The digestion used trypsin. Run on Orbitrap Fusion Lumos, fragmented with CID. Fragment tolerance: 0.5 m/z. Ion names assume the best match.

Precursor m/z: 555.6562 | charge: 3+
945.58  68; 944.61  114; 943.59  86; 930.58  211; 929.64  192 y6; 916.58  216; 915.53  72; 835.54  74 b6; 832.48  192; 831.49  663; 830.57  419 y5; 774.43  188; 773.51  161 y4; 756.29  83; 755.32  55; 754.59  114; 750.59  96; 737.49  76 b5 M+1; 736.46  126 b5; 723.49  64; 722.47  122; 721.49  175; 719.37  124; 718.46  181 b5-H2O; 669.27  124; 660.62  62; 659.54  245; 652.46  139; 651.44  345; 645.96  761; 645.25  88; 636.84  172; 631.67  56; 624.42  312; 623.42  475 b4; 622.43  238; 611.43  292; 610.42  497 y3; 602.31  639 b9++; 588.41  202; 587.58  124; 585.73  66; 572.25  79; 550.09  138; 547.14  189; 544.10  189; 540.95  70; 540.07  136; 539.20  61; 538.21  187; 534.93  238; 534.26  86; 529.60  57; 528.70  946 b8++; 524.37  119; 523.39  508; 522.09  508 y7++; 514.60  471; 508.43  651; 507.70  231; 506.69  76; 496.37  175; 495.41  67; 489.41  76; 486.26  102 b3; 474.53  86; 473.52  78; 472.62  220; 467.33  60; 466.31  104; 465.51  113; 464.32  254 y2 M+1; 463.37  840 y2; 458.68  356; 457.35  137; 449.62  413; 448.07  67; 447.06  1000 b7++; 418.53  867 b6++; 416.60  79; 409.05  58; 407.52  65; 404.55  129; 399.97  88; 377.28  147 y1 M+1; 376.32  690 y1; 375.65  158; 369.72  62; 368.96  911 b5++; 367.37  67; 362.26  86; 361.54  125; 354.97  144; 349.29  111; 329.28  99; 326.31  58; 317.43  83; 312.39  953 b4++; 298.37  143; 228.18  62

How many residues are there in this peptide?
The peptide has 11 residues.

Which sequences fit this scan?
[+229.1629]-QGAHIVGYFSK[+229.1629] (prob. 99%)

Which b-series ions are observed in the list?
b3, b4, b5, b6, b7, b8 and b9.